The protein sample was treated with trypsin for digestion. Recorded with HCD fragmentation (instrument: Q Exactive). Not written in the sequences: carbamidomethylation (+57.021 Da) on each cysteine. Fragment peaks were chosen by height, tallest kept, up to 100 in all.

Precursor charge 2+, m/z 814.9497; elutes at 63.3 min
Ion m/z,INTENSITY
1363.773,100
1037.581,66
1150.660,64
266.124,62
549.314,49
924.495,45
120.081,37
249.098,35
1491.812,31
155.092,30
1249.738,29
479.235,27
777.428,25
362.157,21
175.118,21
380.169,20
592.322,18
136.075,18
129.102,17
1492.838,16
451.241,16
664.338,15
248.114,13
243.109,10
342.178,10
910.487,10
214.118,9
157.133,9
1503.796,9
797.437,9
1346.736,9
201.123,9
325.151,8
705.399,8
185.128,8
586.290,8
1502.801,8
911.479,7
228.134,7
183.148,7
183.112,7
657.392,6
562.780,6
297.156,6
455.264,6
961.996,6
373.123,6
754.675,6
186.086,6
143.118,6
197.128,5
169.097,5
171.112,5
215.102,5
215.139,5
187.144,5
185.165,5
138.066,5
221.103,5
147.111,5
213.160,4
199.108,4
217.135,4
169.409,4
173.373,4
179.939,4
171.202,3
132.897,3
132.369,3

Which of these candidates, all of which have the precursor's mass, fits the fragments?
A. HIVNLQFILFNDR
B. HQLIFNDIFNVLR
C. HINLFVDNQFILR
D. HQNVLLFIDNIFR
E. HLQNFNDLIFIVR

The peptide is HQNVLLFIDNIFR (D). Ion matches (b and y): 6 for A, 4 for B, 2 for C, 15 for D and 2 for E.

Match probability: 99%
Peak annotations:
y1: 175.118
y4: 549.314
y5: 664.338
y6: 777.428
y7: 924.495
y8: 1037.581
y9: 1150.660
y10: 1249.738
y11: 1363.773
y12: 1491.812
b2: 266.124
b3: 380.169
b4: 479.235
b5: 592.322
b6: 705.399
y11-NH3: 1346.736
b2-H2O: 248.114
b2-NH3: 249.098
b3-H2O: 362.157
a4: 451.241
int. VL-CO: 185.165
int. VL: 213.160
int. NV: 214.118
int. NI: 228.134
int. QN: 243.109
int. QNV: 342.178
int. QNVL: 455.264
Imm-F: 120.081